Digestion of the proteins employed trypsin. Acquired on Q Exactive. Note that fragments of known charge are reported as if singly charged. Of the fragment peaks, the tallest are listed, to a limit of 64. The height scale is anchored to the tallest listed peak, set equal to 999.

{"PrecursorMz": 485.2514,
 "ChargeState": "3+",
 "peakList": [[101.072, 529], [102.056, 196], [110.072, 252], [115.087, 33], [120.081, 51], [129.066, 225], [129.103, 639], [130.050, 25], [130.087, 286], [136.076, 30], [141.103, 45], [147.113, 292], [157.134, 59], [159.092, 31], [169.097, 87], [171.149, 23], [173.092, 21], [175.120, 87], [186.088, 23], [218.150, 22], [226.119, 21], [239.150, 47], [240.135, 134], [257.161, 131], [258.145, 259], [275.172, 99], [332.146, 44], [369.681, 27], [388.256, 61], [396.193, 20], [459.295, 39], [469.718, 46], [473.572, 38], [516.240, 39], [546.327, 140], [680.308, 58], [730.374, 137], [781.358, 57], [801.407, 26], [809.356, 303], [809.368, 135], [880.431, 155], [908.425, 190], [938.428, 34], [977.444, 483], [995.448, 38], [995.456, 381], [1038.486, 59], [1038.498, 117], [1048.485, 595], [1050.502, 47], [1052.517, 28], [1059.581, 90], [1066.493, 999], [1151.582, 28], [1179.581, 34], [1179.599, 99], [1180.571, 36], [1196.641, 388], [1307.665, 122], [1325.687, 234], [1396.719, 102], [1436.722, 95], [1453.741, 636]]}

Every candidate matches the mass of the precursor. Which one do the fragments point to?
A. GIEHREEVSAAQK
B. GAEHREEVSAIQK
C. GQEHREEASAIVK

GAEHREEVSAIQK (B). The counts of b and y ions that match are 4 for A, 16 for B and 3 for C.

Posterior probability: 0.99
Ions assigned: 1066.493 b10+, 129.103 y1-H2O+, 1453.741 precursor+, 1048.485 b10-H2O+, 101.072 a2+, 977.444 b9-H2O+, 1196.641 y10+, 995.456 b9+, 809.356 b7+, 147.113 y1+, 130.087 y1-NH3+, 258.145 y2-NH3+, 110.072 immonium H, 1325.687 y11+, 129.066 b2+, 102.056 immonium E, 908.425 b8+, 880.431 a8+, 546.327 y5+, 257.161 y2-H2O+, 1307.665 y11-H2O+, 1038.498 a10+, 1396.719 y12+, 275.172 y2+, 1059.581 y9+, 388.256 y3+, 680.308 b6+, 781.358 a7+, 332.146 b6-NH3++, 459.295 y4+, 1179.581 b11+, 1151.582 a11+